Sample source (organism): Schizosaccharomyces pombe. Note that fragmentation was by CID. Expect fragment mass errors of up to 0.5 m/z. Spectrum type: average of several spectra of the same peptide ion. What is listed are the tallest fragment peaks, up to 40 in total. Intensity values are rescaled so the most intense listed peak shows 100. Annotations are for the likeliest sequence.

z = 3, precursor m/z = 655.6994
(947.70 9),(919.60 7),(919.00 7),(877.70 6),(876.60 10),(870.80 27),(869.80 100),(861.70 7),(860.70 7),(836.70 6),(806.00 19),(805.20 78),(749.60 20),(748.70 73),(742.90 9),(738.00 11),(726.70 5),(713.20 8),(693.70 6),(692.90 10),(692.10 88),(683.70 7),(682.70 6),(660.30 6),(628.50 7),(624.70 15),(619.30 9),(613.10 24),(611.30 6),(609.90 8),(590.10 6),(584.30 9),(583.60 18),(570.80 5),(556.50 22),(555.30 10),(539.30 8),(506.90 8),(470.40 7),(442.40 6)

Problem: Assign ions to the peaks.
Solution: 506.90 y8++; 556.50 y9++ +V; 692.10 y12++ +ASL; 748.70 y13++ +L; 805.20 y14++ +L; 869.80 y15++ +E; 919.00 y16++ +V; 947.70 y17++ +G; 470.40 b5; 742.90 b14++; 555.30 b11++ or a6; 613.10 y10++ or y16+++

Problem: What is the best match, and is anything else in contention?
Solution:
  AGVELLASLVRM[Oxidation]NLFTSK - 0.99

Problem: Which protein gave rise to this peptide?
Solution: Uncharacterized protein C1F7.10 (SPAC1F7.10, Q09921), residues 211 to 228.

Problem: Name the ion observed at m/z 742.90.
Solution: The ion at m/z 742.90 is b14++, corresponding to the first 14 residues (AGVELLASLVRMNL), charge 2+.

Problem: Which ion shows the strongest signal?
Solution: That peak, m/z 869.80, is y15++: the last 15 residues (ELLASLVRMNLFTSK), charge 2+.